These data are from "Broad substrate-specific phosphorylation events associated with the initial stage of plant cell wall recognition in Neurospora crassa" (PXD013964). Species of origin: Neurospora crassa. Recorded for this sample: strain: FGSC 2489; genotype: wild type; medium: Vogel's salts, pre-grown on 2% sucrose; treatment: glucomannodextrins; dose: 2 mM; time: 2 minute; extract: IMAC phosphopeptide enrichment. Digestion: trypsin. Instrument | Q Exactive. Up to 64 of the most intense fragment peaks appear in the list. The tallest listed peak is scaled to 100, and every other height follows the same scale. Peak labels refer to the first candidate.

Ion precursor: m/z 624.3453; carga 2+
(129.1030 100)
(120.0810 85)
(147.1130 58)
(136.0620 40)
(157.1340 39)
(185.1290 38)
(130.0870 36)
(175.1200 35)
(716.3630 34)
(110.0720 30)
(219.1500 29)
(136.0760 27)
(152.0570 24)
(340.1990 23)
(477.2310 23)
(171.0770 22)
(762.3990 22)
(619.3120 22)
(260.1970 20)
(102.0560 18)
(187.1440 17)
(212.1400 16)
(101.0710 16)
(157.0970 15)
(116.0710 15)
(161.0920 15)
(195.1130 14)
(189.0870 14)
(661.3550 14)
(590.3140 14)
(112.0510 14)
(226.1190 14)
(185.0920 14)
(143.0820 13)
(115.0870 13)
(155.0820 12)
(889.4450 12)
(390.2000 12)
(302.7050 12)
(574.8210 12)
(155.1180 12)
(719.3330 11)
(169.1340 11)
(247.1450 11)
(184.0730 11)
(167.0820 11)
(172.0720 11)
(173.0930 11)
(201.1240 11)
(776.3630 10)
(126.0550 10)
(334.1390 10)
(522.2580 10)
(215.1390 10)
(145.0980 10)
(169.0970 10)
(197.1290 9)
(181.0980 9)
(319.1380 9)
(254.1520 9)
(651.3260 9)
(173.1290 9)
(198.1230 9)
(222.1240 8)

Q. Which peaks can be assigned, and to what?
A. 147.1130 y1 +K, 390.2000 y3 +NE, 477.2310 y4 +S, 590.3140 y5 +L, 661.3550 y6 +A, 762.3990 y7 +T, 185.1290 b2 +IA, 129.1030 y1-H2O, 130.0870 y1-NH3, 254.1520 b3-H2O, 157.1340 a2, 102.0560 imm. E

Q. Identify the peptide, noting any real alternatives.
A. IASTLTALSNEK (0.99)

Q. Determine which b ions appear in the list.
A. b2.

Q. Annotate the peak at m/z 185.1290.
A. You are looking at b2 at m/z 185.1290, which corresponds to the first 2 residues (IA), charge 1+.